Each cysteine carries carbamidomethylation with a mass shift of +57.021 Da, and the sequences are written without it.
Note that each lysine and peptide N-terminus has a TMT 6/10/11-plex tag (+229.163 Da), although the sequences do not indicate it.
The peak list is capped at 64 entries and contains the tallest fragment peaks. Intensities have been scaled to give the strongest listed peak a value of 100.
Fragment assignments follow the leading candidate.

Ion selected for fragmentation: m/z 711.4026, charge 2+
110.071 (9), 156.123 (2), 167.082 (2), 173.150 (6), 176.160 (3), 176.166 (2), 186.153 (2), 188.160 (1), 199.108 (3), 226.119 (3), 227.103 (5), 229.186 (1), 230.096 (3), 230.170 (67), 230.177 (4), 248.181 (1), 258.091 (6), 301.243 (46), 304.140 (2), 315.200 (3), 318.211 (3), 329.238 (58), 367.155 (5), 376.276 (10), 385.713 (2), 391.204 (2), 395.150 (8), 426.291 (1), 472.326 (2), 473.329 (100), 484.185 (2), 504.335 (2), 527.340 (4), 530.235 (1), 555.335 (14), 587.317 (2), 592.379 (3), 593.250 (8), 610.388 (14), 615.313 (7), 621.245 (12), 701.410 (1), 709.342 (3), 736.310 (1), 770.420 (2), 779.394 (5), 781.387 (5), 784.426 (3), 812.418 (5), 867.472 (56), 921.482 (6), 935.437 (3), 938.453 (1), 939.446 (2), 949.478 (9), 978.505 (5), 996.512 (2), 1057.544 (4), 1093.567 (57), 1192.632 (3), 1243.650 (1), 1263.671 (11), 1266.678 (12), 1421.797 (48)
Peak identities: 473.329 (y2); 230.170 (intact tag); 329.238 (b1); 1093.567 (y7); 867.472 (y5); 1421.797 (prec); 301.243 (a1); 555.335 (b3); 610.388 (y3); 621.245 (internal-PEPCH); 376.276 (y1); 949.478 (b6); 110.071 (imm H); 395.150 (internal-PCH); 258.091 (internal-PC); 921.482 (a6); 812.418 (b5); 978.505 (y6-H2O); 227.103 (internal-PE); 527.340 (a3); 199.108 (internal-PE-CO); 230.096 (internal-PC-CO); 592.379 (y3-H2O); 784.426 (a5); 996.512 (y6); 484.185 (internal-PEPC); 385.713 (y4++); 770.420 (y4); 426.291 (b2)
Possible peptides:
- VPEPCHPK [0.99]
Modifications: only the fixed ones
Elemental formula: C58[13C]8H106N14[15N]2O16S
Theoretical neutral mass: 1420.7903 Da
Precursor mass error: +0.3 ppm
Share of listed intensity explained: 82%
Bonds covered: 7 of 7
Neutral mass: 1420.791 Da

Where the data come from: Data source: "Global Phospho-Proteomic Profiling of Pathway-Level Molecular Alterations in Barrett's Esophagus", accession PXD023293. The sample material stems from Homo sapiens. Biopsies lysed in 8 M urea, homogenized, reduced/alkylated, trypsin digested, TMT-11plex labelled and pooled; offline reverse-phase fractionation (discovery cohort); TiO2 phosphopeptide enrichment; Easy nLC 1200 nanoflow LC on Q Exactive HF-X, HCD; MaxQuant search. Experimental condition: material: esophageal biopsy; multiplexed: Barrett's esophagus, paired adjacent normal and non-Barrett's control biopsies. enzyme=trypsin. These spectra were measured on Q Exactive HF-X. Fragment m/z values are singly charged equivalents where a charge could be assigned, and as recorded otherwise.